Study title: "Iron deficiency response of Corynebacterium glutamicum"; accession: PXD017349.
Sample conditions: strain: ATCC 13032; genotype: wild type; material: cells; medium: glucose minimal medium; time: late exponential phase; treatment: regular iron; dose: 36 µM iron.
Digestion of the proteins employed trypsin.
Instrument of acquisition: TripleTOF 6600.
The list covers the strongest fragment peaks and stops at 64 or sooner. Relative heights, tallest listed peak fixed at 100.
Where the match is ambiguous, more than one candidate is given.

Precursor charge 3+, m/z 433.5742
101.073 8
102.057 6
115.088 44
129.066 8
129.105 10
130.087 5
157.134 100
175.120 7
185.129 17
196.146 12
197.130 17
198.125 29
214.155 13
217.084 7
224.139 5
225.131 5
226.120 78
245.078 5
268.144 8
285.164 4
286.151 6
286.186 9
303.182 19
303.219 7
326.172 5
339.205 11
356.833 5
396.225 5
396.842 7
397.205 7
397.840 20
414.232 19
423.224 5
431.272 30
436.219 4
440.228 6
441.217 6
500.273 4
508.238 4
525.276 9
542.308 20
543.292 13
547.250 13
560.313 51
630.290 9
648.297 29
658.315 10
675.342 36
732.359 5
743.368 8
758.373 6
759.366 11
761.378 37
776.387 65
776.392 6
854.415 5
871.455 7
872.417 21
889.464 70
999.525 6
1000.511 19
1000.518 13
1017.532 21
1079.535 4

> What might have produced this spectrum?
ALPQLTDEQRK, probability 99%

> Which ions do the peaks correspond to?
| m/z | ion |
|---|---|
| 303.22 | y2 |
| 431.27 | y3 |
| 560.31 | y4 |
| 675.34 | y5 |
| 776.39 | y6 |
| 889.46 | y7 |
| 1017.53 | y8 |
| 185.13 | b2 |
| 130.09 | y1-17 |
| 286.19 | y2-17 |
| 542.31 | y4-18 |
| 543.29 | y4-17 |
| 658.32 | y5-17 |
| 758.37 | y6-18 |
| 759.37 | y6-17 |
| 871.46 | y7-18 |
| 999.53 | y8-18 |
| 1000.51 | y8-17 |
| 500.27 | y8-18^2 |
| 157.13 | a2 |
| 198.13 | int(PQ-28) |
| 217.08 | int(TD) |
| 226.12 | int(PQ) |
| 245.08 | int(DE) |
| 285.16 | int(QR) |
| 339.21 | int(LPQ) |

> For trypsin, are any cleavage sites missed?
Count: 1. Location: after R10.